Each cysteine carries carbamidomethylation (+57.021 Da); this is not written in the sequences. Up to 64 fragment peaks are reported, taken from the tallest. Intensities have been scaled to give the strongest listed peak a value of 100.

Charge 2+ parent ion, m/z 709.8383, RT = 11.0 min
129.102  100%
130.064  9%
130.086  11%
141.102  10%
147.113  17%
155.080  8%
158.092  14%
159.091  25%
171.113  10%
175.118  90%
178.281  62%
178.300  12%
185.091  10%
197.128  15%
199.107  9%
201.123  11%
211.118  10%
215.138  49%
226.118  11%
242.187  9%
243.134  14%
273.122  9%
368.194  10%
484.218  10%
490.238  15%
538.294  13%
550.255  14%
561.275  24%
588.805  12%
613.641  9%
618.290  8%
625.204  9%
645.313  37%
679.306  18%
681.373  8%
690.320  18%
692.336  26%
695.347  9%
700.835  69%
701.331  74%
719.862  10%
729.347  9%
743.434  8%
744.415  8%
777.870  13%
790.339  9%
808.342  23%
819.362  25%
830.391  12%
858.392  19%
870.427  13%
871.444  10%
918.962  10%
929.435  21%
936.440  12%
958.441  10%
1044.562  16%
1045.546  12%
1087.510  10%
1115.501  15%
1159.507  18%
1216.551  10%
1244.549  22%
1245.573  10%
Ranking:
  ELNSREEAWER [99%]
Calculated mass: 1417.6586 Da; Precursor error: +2.4 ppm; Matched intensity: 48%; Bond coverage: 8 of 10; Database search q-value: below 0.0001; Source protein: Protein tyrosine phosphatase domain-containing protein 1 (Ptpdc1, Q6NZK8); Position in protein: 615-625; Organism: Mus musculus; Measured neutral mass: 1417.662 Da
Marked peaks:
158.092,y1-NH3
159.091,immonium W
175.118,y1
215.138,a2
243.134,b2
490.238,y3
561.275,y4
645.313,y10 2+
690.320,y5
700.835,parent-H2O 2+
701.331,parent-H2O 2+ 13C
729.347,b6
819.362,y6
858.392,b7
929.435,b8
958.441,y7-NH3
1087.510,a9
1115.501,b9
1159.507,y9-NH3
1216.551,a10
1244.549,b10

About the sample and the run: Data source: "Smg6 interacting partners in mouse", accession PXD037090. The sample originates from Mus musculus. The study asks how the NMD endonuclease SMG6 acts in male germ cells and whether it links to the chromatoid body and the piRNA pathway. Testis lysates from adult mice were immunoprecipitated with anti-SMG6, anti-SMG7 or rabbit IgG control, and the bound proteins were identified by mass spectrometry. Recorded for this sample: material: chromatoid body from testis; genotype: Smg6 germ-cell conditional knockout (Ngn3-Cre); extract: DDX4 immunoprecipitation (chromatoid body isolation). Peptides were generated by digestion with trypsin. The spectra come from LTQ Orbitrap Elite, and fragmentation was by HCD.